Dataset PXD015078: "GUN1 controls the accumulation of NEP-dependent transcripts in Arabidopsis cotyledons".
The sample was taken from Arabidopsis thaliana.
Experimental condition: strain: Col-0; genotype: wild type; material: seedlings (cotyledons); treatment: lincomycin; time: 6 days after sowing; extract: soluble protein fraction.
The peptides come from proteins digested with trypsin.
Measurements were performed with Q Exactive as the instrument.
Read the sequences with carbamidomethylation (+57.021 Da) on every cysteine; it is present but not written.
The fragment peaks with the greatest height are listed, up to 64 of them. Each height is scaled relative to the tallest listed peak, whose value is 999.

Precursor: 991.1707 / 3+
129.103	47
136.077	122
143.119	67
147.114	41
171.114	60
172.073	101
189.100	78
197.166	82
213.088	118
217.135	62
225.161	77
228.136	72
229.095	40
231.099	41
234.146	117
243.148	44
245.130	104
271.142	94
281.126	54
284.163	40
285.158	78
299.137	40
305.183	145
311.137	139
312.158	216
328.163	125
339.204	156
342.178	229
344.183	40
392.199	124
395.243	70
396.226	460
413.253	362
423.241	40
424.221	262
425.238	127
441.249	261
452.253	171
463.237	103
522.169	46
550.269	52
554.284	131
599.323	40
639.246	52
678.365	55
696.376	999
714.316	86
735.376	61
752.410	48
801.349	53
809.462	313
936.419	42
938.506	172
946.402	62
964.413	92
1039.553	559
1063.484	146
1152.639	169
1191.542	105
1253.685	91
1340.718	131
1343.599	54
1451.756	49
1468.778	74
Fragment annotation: [(129.10, "y1-18"), (136.08, "imm(Y)"), (143.12, "a2"), (147.11, "y1"), (171.11, "b2"), (172.07, "int. NG"), (213.09, "int. PD"), (217.14, "int. PF-28"), (228.14, "int. LN"), (231.10, "int. TE"), (234.15, "y2"), (245.13, "int. PF"), (271.14, "int. NGV"), (285.16, "b3"), (305.18, "y3"), (312.16, "int. VPD"), (342.18, "b4"), (344.18, "int. ITE"), (392.20, "int. PFF"), (396.23, "y7-18(2+)"), (413.25, "a5"), (423.24, "b5-18"), (424.22, "b5-17"), (441.25, "b5"), (452.25, "y4"), (463.24, "int. PFFA"), (550.27, "int. PFFAS"), (554.28, "int. PDVIE"), (599.32, "y5"), (678.37, "y6-18"), (696.38, "y6"), (714.32, "int. PDVIEC"), (735.38, "b8-17"), (809.46, "y7"), (938.51, "y8"), (1039.55, "y9"), (1152.64, "y10"), (1253.69, "y11"), (1340.72, "y12"), (1451.76, "y13-17"), (1468.78, "y13")]
Call: GLNGVPDVIECSYVQSTITELPFFASK (prob. 99%)
Modifications: only the fixed ones; Matched intensity: 79%; Bond coverage: 17 of 26; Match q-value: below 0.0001; Neutral mass: 2970.490 Da